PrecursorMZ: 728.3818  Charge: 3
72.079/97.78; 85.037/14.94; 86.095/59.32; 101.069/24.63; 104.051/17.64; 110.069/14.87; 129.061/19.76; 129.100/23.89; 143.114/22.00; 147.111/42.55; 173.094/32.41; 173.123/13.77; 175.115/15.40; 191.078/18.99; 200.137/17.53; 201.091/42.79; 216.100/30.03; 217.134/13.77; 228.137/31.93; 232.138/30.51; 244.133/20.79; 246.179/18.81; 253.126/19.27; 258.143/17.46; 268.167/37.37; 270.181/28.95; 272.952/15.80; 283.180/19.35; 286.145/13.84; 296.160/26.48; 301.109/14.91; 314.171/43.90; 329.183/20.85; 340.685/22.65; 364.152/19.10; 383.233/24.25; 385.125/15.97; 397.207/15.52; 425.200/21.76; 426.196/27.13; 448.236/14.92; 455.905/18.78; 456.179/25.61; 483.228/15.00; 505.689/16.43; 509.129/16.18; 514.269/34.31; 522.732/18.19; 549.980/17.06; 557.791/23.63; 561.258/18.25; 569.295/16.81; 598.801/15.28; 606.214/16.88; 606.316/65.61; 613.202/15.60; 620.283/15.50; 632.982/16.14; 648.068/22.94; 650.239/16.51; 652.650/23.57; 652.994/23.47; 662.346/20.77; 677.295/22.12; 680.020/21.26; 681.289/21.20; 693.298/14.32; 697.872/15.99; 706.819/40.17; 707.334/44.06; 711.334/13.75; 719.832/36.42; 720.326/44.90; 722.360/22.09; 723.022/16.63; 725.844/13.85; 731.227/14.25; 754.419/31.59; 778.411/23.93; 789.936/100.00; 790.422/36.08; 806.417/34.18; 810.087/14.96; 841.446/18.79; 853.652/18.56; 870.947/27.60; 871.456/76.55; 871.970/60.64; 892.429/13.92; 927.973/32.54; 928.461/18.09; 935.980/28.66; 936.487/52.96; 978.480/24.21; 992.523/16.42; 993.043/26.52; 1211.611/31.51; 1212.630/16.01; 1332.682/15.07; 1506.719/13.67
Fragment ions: 72.079 -> V immonium; 86.095 -> L/I immonium; 101.069 -> a_2; 104.051 -> M immonium; 110.069 -> H immonium; 147.111 -> y_1; 200.137 -> a_3; 228.137 -> b_3; 246.179 -> y_2; 258.143 -> int(GVT); 270.181 -> int(GVL); 329.183 -> b_4; 426.196 -> b_5-NH3; 514.269 -> y_9++; 557.791 -> y_10++; 606.316 -> y_11++; 711.334 -> b_8-NH3; 722.360 -> prec-H2O+++; 806.417 -> y_15++; 841.446 -> b_9; 870.947 -> y_16++; 927.973 -> y_17++; 978.480 -> y_18++; 1211.611 -> y_11
Peptide: AGVTNEGVLMPSSTEDHLVVK
Confidence in the match: 90%
Elemental formula: C93H155N25O33S | Calculated monoisotopic mass: 2182.0940 Da | Precursor error: +13.5 ppm | Bond coverage: 10 of 20 | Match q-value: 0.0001 | Species: Haloferax mediterranei

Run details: The sample was obtained from Haloferax mediterranei ATCC 33500. Recorded for this sample: strain: R-4 (ATCC 33500); material: membrane fraction (detergent micelles); genotype: wild type; treatment: anaerobic with 50 mM nitrate (denitrifying); time: 6 days anaerobic incubation; medium: 20% salt water with 0.5% yeast extract; extract: Triton X-100 solubilised membrane proteins; method: reversed-phase peptide LC, positive ESI QTOF, Auto MS/MS. The protease here was trypsin. Fragmentation method: CID.